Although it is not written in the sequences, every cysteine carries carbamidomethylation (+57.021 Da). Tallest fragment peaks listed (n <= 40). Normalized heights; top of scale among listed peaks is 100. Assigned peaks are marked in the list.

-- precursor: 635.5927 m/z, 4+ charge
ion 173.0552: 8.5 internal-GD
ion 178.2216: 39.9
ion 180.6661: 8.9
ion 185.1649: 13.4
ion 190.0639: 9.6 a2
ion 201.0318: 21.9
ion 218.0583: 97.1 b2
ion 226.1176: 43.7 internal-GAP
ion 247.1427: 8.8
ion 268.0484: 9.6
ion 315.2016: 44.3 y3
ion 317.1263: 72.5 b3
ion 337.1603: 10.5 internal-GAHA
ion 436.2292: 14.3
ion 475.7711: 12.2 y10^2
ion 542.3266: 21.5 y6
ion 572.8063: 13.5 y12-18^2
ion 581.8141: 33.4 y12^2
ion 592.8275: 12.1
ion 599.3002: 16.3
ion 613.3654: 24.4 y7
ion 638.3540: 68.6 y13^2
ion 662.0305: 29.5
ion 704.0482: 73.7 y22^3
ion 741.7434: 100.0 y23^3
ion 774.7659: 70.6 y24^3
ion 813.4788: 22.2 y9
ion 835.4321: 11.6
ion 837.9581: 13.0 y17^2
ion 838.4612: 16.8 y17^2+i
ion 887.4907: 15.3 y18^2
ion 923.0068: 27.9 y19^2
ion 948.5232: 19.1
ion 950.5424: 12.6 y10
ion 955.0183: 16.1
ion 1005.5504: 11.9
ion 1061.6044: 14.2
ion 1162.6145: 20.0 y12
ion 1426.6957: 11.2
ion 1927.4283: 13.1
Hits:
* GCVLGAHAVVKGDIPDHSIAVGAPAK, secure
Mods: only the fixed ones
Monoisotopic mass: 2538.3377 Da
Cleavages seen: 13 of 25
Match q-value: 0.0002
Stretches of unproven order: G1-C2, G5-H7, V10-D13, P15-D16, S18-I19, V21-A23, P24-K26

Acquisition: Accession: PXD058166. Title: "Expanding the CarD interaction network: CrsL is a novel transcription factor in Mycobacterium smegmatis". Source species: Mycolicibacterium smegmatis. Protease used: trypsin. These are HCD spectra acquired on Orbitrap Fusion Lumos.